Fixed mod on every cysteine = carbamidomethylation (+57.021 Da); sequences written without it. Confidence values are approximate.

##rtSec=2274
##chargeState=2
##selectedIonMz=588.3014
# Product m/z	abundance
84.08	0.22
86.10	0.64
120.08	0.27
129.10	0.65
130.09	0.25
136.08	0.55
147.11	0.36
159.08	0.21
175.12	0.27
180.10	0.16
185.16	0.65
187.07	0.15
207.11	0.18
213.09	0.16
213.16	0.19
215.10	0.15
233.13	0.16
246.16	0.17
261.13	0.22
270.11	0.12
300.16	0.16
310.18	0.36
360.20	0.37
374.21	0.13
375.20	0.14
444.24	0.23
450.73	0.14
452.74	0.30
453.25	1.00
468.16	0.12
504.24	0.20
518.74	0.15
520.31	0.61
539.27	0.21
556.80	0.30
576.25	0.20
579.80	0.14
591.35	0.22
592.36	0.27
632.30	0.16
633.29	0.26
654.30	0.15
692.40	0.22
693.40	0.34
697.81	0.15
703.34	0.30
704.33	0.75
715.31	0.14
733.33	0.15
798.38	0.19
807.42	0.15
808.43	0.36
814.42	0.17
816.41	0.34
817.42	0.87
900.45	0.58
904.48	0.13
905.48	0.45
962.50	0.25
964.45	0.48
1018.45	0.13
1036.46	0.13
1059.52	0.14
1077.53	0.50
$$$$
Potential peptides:
  VN[Deamidated]GPDTAPLYK (0.99)
Modified residues: deamidation on N2 | Chemical formula: C53H82N12O18 | Precursor error: +1.1 ppm | Bond coverage: 8 of 10 | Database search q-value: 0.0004 | Taxon: Pisum sativum | Precursor neutral mass: 1174.588 Da
Matched peaks:
84.08 → imm(K-NH3)
86.10 → imm(L/I)
129.10 → y1-H2O
130.09 → y1-NH3
136.08 → imm(Y)
147.11 → y1
215.10 → b2
270.11 → int(N[Deamidated]GP)
310.18 → y2
374.21 → int(PLY)
452.74 → y8^2
520.31 → y4
591.35 → y5
692.40 → y6
807.42 → y7
904.48 → y8

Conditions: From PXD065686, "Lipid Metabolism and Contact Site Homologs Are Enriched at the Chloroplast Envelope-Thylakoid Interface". The sample material stems from Lathyrus oleraceus. Proteins were subjected to digestion with trypsin. MS used: Orbitrap Eclipse.